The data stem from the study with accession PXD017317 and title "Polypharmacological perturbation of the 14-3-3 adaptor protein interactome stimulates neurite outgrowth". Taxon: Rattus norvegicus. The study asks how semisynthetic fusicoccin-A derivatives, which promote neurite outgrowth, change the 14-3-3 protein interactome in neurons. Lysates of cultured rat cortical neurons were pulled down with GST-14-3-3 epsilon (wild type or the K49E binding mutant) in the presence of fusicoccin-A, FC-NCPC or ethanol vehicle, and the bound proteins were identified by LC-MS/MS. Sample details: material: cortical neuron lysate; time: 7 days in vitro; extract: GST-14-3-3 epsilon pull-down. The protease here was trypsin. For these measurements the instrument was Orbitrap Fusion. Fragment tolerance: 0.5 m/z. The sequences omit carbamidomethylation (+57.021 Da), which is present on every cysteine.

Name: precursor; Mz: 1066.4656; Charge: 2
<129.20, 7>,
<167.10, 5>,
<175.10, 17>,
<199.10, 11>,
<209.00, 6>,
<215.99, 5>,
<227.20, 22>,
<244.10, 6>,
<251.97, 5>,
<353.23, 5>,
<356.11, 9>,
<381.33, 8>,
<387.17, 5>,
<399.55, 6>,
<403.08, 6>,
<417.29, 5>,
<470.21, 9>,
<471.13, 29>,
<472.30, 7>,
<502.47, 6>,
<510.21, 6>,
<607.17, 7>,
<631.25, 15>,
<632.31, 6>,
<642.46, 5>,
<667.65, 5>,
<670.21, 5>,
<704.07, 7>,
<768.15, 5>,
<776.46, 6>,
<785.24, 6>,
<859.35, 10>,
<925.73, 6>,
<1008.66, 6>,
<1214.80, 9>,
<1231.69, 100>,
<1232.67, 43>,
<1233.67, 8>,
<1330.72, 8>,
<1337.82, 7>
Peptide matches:
1) GNPEEDCVPSTSPMEVLDR | 0.90
PTMs: only the fixed ones
Elemental formula: C86H138N24O35S2
Calculated monoisotopic mass: 2130.9198 Da
Error: -1.5 ppm
Matched intensity: 52%
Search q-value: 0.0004
Protein: Hamartin (Tsc1, Q9Z136)
Location: 633-651
Protein's organism: Rattus norvegicus
Order not shown by the fragments: G1-D6, P9-S12, P13-M14, L17-D18
Identified fragments:
y1	175.10
y3	403.08
y4	502.47
y5	631.25
y7	859.35
y11	1231.69
y12	1330.72
b6	642.46
b3-NH3	251.97
b5-NH3	510.21
b7-NH3	785.24
y5 M+1	632.31
y11 M+1	1232.67